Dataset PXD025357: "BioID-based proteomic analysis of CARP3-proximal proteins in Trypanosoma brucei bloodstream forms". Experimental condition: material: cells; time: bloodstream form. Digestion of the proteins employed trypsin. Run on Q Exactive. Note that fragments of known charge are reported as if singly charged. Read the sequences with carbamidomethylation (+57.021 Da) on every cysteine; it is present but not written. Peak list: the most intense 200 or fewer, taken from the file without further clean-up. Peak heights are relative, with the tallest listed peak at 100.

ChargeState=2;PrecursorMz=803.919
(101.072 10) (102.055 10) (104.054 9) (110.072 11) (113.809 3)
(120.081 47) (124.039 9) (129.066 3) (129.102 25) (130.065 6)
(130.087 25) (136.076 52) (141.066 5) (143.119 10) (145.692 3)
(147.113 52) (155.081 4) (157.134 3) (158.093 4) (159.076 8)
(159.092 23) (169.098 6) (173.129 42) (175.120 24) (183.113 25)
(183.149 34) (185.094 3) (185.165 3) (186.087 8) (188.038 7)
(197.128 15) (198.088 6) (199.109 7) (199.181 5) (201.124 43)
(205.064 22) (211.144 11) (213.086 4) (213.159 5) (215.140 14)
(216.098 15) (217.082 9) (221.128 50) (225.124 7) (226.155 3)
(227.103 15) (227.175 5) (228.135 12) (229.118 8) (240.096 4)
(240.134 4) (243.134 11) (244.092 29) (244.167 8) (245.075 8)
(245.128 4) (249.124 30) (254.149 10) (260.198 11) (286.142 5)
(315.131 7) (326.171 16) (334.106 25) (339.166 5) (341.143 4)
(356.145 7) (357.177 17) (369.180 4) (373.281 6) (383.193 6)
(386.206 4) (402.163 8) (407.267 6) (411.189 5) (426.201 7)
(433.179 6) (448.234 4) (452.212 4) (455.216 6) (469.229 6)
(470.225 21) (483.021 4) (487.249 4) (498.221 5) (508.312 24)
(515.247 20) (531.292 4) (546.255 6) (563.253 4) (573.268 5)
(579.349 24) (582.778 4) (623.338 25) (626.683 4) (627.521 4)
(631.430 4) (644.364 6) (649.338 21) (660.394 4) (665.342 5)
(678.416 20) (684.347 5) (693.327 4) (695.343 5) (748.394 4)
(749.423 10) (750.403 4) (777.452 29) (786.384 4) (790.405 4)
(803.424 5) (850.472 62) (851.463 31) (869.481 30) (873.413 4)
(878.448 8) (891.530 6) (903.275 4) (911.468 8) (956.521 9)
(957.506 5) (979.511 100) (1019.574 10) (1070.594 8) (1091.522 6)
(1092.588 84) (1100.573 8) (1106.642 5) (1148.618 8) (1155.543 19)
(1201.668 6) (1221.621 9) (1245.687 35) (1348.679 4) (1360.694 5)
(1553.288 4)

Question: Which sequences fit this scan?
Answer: {"LSANELEGDVATFLK": "99%"}

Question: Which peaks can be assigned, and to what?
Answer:
979.51 y9
1092.59 y10
850.47 y8
147.11 y1
120.08 immonium F
201.12 b2
173.13 a2
183.11 b2-18
129.10 y1-18
130.09 y1-17
579.35 y5
508.31 y4
678.42 y6
515.25 b5
357.18 int. NEL
260.20 y2
254.15 b3-18
102.06 immonium E
1221.62 y11
402.16 int. SANE
244.17 a3
315.13 int. ANE
407.27 y3
339.17 int. NEL-18
286.14 int. DVA
498.22 b5-17
695.34 y13-17^2+
369.18 b4-17
386.21 b4
487.25 a5

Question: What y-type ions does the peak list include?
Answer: y1, y2, y3, y4, y5, y6, y8, y9, y10 and y11.

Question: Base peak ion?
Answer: The ion at m/z 979.511 is y9, corresponding to the last 9 residues (EGDVATFLK), charge 1+.

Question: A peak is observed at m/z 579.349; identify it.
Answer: The peak at m/z 579.349 is assigned to y5, which represents the last 5 residues (ATFLK), charge 1+.

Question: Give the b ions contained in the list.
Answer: b2, b4 and b5.